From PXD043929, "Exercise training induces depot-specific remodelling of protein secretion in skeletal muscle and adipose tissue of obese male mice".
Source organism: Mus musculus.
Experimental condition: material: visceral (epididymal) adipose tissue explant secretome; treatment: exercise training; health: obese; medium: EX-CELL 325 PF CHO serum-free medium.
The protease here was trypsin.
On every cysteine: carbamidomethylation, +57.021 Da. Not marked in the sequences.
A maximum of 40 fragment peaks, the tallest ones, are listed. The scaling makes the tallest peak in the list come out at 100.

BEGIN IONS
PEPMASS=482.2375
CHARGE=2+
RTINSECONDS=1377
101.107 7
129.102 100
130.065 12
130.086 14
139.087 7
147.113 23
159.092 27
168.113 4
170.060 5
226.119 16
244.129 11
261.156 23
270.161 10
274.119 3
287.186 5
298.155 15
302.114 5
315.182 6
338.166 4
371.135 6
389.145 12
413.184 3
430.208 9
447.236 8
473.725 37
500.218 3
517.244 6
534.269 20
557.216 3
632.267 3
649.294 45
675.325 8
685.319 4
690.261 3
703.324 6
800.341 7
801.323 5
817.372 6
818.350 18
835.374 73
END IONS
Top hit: KWDSWNK
Certainty: confident, 99%
Formula: C45H62N12O12
Explained intensity: 87%
Cleavages seen: 6 of 6
Protein match: Acyl-CoA-binding protein (Dbi, P31786)
Location: 55-61
Organism: Mus musculus
Order not shown by the fragments: none
Identified fragments: 147.113 -> y1 +K; 261.156 -> y2 +N; 447.236 -> y3 +W; 534.269 -> y4 +S; 649.294 -> y5 +D; 835.374 -> y6 +W; 315.182 -> b2 +KW; 430.208 -> b3 +D; 517.244 -> b4 +S; 703.324 -> b5 +W; 817.372 -> b6 +N; 129.102 -> y1-H2O; 130.086 -> y1-NH3; 244.129 -> y2-NH3; 632.267 -> y5-NH3; 818.350 -> y6-NH3; 298.155 -> b2-NH3; 413.184 -> b3-NH3; 500.218 -> b4-NH3; 800.341 -> b6-NH3; 101.107 -> a1; 287.186 -> a2; 675.325 -> a5; 473.725 -> prec-NH3^2+; 274.119 -> internal-SW; 302.114 -> internal-WD; 371.135 -> internal-WDS-H2O; 389.145 -> internal-WDS; 159.092 -> immonium W